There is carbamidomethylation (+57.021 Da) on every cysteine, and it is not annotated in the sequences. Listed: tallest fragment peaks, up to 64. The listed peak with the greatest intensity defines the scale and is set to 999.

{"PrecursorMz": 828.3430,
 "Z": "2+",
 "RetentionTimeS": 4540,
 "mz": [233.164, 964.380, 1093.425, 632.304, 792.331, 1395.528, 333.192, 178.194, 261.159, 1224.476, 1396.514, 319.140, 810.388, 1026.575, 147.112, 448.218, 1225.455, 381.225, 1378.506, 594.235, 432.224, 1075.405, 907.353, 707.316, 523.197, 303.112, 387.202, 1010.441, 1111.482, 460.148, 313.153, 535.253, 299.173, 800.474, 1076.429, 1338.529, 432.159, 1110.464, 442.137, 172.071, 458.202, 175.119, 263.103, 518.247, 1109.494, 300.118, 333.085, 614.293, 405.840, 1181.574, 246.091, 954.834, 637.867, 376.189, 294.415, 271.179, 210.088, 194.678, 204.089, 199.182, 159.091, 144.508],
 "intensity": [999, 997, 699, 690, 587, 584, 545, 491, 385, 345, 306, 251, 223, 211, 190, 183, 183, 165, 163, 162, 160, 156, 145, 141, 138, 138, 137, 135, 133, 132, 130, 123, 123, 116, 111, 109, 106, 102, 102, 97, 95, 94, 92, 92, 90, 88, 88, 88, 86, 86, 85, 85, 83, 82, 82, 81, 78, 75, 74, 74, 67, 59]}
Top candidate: LFGNMEGDCPSDWK
Reliability: confident
Modified residues: only the fixed ones | Precursor error: -2.5 ppm | From protein: Transferrin receptor protein 1 (TFRC, P02786)
Ions assigned:
y1: 147.112
W immonium: 159.091
internal GN: 172.071
a2: 233.164
internal NM: 246.091
b2: 261.159
internal PSD: 300.118
internal GNM: 303.112
internal FGN: 319.140
internal GDC: 333.085
y2: 333.192
b4: 432.224
y3: 448.218
internal DCPS: 460.148
y4: 535.253
y5-18: 614.293
y5: 632.304
y6: 792.331
y7: 907.353
y8: 964.380
y9-18: 1075.405
y9: 1093.425
y10: 1224.476
y12-17: 1378.506
y12: 1395.528

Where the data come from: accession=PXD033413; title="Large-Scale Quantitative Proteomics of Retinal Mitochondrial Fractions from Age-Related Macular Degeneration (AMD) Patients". organism=Homo sapiens. Recorded for this sample: material: retinal pigment epithelium, organelle-enriched fraction; clinical group: no AMD (Minnesota Grading System stage 1). Cleavage enzyme: trypsin. The spectra were recorded on Orbitrap Fusion Lumos.